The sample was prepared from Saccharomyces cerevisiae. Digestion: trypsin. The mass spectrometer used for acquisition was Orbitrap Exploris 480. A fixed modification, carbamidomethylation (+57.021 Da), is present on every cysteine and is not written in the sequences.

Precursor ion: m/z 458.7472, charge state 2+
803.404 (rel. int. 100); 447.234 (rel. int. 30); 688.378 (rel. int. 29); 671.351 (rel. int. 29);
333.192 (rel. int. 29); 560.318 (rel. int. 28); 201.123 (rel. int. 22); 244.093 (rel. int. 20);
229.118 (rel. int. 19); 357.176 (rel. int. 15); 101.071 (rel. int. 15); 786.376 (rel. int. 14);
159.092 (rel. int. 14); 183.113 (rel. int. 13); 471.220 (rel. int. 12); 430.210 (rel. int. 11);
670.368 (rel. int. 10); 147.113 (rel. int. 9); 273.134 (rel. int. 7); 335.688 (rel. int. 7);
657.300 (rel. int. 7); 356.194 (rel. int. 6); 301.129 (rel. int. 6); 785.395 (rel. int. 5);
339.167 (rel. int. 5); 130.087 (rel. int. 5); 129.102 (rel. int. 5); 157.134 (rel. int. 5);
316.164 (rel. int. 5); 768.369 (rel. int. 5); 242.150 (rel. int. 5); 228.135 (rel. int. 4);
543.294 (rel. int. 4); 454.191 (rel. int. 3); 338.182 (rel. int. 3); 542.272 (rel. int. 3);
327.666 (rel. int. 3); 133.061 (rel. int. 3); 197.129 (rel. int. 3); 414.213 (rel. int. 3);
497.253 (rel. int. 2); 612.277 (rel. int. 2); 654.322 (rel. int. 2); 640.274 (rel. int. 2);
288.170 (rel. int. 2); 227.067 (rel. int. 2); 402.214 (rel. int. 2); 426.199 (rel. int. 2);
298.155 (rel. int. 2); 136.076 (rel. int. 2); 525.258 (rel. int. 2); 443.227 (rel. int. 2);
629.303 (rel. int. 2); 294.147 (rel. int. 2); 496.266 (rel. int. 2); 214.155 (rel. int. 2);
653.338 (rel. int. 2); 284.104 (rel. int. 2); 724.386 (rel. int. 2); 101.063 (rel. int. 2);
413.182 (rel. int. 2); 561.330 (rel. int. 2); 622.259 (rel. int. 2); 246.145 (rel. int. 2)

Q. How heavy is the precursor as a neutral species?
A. 915.480 Da, i.e. (m/z − 1.00728) × 2.

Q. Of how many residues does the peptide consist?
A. 7 residues in total.

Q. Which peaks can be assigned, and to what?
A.
| m/z | ion |
|---|---|
| 147.113 | y1 +K |
| 333.192 | y2 +W |
| 447.234 | y3 +N |
| 560.318 | y4 +L |
| 688.378 | y5 +Q |
| 803.404 | y6 +D |
| 229.118 | b2 +ID |
| 357.176 | b3 +Q |
| 129.102 | y1-H2O |
| 130.087 | y1-NH3 |
| 316.164 | y2-NH3 |
| 430.210 | y3-NH3 |
| 543.294 | y4-NH3 |
| 671.351 | y5-NH3 |
| 785.395 | y6-H2O |
| 786.376 | y6-NH3 |
| 339.167 | b3-H2O |
| 201.123 | a2 |
| 214.155 | int QL-CO |
| 228.135 | int LN |
| 242.150 | int QL |
| 244.093 | int DQ |
| 273.134 | int NW-CO |
| 301.129 | int NW |
| 356.194 | int QLN |
| 414.213 | int LNW |
| 471.220 | int DQLN |
| 542.272 | int QLNW |
| 101.071 | imm. Q |
| 159.092 | imm. W |

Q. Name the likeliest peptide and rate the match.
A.
1) IDQLNWK (very high)

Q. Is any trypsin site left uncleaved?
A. No missed sites.

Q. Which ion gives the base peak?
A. m/z 803.404 is identified as y6, representing the last 6 residues (DQLNWK), charge 1+.

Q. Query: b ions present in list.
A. b2 and b3.